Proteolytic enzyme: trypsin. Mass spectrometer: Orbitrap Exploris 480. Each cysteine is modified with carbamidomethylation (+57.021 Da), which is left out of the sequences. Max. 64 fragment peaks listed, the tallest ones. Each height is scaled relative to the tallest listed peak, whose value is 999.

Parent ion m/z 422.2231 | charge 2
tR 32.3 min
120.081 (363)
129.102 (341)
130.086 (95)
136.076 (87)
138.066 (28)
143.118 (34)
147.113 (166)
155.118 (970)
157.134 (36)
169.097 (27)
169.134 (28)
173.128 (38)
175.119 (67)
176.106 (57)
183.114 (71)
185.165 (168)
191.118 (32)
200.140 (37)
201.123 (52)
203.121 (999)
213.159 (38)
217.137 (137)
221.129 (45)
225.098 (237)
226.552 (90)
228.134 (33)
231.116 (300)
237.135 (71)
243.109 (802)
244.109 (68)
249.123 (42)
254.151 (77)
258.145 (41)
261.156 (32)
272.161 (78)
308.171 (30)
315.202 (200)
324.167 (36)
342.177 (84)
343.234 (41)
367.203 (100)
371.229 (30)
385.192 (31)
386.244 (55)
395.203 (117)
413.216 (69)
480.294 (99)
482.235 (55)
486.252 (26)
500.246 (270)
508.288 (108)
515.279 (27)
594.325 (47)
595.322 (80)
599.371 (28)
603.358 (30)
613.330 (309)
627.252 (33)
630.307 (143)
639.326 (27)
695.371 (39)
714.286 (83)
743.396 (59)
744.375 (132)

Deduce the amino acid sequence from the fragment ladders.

Converting the precursor at m/z 422.2231 (2+) to neutral mass gives 842.432 Da.

y series from the C-terminal end, starting value H2O + H+ (19.018):
y2 243.109: +224.091 = possibly H + S (order not shown)
y3 342.177: +99.068 = V
y4 413.216: +71.039 = A
y5 500.246: +87.030 = S
y6 613.330: +113.084 = L/I
y7 744.375: +131.045 = M
Last y ion to MH+: 99.06 = V

That gives VMLSAV[224.091]; these steps do not settle the rest. L = Leu or Ile.

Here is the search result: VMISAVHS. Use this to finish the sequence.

224.091 = HS (calculated 224.091)
Total: 842.432 Da calculated, 842.432 Da from the precursor.

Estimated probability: 99%
Matched peaks: 173.128 [internal-IS-CO], 183.114 [internal-IS-H2O], 201.123 [internal-IS], 203.121 [a2], 225.098 [y2-H2O], 231.116 [b2], 237.135 [internal-VH], 243.109 [y2], 254.151 [internal-ISA-H2O], 258.145 [internal-SAV], 272.161 [internal-ISA], 308.171 [internal-AVH], 324.167 [y3-H2O], 342.177 [y3], 371.229 [internal-ISAV], 395.203 [y4-H2O], 413.216 [y4], 482.235 [y5-H2O], 500.246 [y5], 595.322 [y6-H2O], 613.330 [y6], 744.375 [y7]